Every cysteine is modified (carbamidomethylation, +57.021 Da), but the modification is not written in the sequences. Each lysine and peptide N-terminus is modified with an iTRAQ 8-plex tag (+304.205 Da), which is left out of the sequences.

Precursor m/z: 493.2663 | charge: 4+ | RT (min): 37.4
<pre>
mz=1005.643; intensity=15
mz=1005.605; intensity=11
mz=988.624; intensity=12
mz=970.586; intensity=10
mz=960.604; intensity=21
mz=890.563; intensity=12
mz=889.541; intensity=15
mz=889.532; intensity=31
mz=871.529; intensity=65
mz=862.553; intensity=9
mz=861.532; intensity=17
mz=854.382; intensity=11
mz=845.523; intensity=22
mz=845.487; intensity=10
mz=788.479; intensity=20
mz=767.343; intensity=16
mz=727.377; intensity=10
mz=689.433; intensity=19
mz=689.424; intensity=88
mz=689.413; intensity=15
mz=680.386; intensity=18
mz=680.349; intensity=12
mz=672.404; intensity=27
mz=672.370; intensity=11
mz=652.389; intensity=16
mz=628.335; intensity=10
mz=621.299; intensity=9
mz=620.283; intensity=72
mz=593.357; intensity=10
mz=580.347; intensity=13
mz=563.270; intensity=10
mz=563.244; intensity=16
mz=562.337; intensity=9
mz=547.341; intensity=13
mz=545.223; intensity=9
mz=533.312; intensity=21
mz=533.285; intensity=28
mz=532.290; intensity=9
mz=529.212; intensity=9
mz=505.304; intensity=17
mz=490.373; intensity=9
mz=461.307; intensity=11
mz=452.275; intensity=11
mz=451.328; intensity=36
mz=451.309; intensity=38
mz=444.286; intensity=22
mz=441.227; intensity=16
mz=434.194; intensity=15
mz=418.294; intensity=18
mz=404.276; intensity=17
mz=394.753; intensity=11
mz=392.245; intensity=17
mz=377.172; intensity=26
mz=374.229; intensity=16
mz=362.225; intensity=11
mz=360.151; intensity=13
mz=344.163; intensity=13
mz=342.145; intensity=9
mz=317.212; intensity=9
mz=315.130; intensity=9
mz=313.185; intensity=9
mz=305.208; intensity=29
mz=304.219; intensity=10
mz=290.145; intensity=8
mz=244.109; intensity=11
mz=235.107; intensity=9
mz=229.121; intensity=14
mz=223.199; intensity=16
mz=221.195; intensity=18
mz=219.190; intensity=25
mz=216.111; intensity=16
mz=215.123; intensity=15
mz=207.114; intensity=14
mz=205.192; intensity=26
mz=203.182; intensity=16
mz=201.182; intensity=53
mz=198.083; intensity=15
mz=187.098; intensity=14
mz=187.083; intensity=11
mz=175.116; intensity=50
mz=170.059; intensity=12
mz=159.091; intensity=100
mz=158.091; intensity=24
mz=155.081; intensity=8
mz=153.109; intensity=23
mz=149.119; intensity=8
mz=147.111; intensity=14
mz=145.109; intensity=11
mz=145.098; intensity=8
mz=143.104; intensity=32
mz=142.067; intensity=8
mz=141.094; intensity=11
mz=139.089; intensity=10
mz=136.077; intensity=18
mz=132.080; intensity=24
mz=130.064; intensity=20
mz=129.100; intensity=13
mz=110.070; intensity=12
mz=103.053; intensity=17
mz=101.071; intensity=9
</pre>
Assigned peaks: y1 +R = 175.12, y2 +D = 290.15, y3 +S = 377.17, y5 +GW = 620.28, y6 +F = 767.34, y7 +S = 854.38, b1 +R = 461.31, b3 +LD = 689.42, b4 +V = 788.48, b4(2+) = 394.75, b5 +T = 889.54, b6 +V = 988.62, y1-NH3 = 158.09, y3-NH3 = 360.15, b3-NH3 = 672.40, b5-H2O = 871.53, b6-H2O = 970.59, b8-H2O(2+) = 593.36, imm Q = 101.07, imm W = 159.09
Call: RLDVTVQSFGWSDR (almost certain)
PTMs: only the fixed ones
Calculated mass: 1969.0324 Da
Intensity explained: 32%
Residues whose order the peaks leave open: L2-D3, G10-W11

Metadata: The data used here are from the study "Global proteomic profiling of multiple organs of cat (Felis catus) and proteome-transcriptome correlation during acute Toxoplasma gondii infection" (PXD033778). The sample was sourced from Felis catus. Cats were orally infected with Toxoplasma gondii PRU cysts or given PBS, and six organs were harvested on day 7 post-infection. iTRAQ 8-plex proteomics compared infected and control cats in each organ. Enzymatic digestion was performed using trypsin. Instrument | TripleTOF 5600.